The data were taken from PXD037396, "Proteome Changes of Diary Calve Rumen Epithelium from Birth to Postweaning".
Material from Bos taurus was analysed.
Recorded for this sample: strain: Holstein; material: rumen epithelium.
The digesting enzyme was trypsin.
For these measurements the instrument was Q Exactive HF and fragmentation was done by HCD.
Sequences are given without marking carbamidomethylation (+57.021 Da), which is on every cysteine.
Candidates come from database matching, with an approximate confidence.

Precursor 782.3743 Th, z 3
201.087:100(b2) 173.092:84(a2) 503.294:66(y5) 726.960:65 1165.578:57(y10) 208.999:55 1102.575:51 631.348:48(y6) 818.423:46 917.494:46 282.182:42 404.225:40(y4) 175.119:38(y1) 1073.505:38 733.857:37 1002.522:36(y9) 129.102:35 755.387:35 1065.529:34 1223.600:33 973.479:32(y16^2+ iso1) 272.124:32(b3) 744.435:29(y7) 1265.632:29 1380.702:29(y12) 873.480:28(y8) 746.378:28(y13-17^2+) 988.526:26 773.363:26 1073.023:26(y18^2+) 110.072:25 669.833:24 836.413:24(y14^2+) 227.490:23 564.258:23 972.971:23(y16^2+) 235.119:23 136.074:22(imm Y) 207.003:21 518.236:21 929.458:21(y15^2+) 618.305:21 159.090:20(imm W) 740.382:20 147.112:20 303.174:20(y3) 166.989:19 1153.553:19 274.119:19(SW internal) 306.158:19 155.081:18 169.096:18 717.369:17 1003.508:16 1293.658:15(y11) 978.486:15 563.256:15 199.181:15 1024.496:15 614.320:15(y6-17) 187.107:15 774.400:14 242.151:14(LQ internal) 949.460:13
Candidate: AEAESWYQSKYEELQVTAGR (confident)
Modifications: none; Monoisotopic mass: 2344.0972 Da; Mass error: +1.7 ppm; Intensity explained: 45%; Backbone bonds with an ion: 16 of 19; Residues the ladder does not order: A1-E2, Y7-Q8, A18-G19